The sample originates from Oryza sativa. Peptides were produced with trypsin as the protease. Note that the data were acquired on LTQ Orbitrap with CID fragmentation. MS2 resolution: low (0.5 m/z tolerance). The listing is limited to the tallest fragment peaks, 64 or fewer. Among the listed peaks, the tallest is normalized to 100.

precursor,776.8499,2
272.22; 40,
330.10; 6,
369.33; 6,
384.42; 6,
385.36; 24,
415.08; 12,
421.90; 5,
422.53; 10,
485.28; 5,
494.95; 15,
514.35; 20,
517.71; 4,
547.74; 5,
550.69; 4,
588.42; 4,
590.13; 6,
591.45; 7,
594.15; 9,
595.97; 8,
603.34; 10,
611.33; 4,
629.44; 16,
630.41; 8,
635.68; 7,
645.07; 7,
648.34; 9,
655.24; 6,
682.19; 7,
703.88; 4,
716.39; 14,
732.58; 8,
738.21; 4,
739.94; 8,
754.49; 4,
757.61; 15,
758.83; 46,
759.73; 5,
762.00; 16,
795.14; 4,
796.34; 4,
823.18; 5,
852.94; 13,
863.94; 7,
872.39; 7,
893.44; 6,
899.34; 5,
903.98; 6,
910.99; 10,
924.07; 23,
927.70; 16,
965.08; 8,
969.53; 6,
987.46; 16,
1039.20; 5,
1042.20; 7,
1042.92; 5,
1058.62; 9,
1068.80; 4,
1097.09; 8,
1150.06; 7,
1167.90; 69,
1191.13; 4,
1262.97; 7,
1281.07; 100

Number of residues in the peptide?
14 residues.

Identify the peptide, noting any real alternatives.
(ac)-ASFFADDGADELPR
Reliability: 99%

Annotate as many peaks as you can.
272.22	y2
330.10	b3-18
385.36	y3
514.35	y4
603.34	y11^2
611.33	y5-18
629.44	y5
630.41	y5 iso1
757.61	y7
872.39	y8
969.53	y9-18
987.46	y9
1058.62	y10

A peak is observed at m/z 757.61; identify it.
Identity of m/z 757.61: y7 - the last 7 residues (GADELPR), charge 1+.

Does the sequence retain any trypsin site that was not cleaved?
No, none.

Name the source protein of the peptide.
Clathrin light chain 1 (Os04g0679100, Q7XKE9), residues 2 to 15.